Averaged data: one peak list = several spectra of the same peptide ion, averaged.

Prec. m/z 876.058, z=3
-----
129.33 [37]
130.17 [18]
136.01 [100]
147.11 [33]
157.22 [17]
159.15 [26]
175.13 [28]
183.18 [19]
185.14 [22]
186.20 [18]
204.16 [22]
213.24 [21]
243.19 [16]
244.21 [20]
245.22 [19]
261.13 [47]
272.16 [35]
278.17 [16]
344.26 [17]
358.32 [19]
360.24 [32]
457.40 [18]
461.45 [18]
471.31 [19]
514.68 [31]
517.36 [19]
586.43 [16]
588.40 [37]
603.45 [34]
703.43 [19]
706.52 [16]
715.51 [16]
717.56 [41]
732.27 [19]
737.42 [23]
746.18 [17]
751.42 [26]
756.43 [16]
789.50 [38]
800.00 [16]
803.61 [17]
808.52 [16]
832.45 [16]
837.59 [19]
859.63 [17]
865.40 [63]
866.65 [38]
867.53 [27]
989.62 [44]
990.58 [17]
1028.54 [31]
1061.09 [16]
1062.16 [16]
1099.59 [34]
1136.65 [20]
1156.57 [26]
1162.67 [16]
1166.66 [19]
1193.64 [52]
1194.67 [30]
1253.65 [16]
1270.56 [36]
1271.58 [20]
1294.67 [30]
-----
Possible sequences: {"RN(deam)SNDYNYAGNYGFLSWNEVGGK": "55%", "RNSN(deam)DYNYAGNYGFLSWNEVGGK": "40%"}
What each peak is, taking the likeliest candidate:
129.33 → a1 or y1-H2O
136.01 → immonium Y
147.11 → y1
159.15 → immonium W
204.16 → y2
243.19 → y3-H2O
244.21 → a2 or y3-NH3
261.13 → y3
272.16 → b2
360.24 → y4
471.31 → y5-H2O
514.68 → b8^2
586.43 → y6-NH3
588.40 → b5
603.45 → y6
717.56 → b12^2
746.18 → b13^2
751.42 → b6
789.50 → y7
800.00 → y15^2
865.40 → b7
989.62 → y9
990.58 → y9+i
1028.54 → b8
1099.59 → b9
1136.65 → y10
1156.57 → b10
1193.64 → y11
1194.67 → y11+i
1270.56 → b11
1271.58 → b11+i

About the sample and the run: This one is from Zea mays. Which fragmentation method? HCD. MS2 resolution: low (0.5 m/z tolerance).